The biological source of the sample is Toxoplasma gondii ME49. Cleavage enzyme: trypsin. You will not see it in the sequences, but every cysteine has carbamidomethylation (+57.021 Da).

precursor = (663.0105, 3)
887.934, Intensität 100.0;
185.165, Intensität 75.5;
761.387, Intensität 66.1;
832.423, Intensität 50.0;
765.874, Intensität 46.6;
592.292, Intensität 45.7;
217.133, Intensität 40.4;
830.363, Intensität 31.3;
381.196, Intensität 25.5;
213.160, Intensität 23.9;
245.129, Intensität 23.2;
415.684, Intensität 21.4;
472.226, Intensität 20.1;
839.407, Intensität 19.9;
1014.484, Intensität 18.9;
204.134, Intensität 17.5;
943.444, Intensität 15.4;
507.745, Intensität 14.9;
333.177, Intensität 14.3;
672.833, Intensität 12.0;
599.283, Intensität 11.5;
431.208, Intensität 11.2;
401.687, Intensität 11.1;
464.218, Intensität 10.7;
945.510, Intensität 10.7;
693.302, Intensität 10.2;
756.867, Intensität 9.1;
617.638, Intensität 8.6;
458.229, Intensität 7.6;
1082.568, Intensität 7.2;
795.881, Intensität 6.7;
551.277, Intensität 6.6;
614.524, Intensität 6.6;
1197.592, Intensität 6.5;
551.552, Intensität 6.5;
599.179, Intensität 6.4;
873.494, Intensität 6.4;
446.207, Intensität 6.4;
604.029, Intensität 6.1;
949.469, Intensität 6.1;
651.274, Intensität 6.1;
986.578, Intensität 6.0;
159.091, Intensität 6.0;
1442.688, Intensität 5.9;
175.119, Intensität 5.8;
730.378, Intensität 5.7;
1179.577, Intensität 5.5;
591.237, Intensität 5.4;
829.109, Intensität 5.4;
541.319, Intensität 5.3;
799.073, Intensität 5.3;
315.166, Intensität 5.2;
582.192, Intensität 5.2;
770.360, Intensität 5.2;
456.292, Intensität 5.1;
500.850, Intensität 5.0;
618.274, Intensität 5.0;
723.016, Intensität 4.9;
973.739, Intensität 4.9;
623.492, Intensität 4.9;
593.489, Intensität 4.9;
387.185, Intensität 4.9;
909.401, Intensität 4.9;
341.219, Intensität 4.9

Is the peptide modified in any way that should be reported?
No modifications to list.

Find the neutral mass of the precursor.
The calculation (m/z − 1.00728) × 3 returns 1986.010 Da.

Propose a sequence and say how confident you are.
VLPFWFDHIAPSIMEGK, probability 0.99

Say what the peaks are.
159.091 W immonium
185.165 a2
204.134 y2
213.160 b2
217.133 internal PF-CO
245.129 internal PF
315.166 y3-H2O
333.177 y3
381.196 y7^2
431.208 internal PFW
446.207 y4-H2O
464.218 y4
592.292 y15^3
672.833 y12^2
693.302 internal PFWFD
756.867 y13-H2O^2
761.387 y7
765.874 y13^2
830.363 internal PFWFDH
832.423 y8
839.407 y14^2
887.934 y15^2
945.510 y9
1082.568 y10
1179.577 y11-H2O
1197.592 y11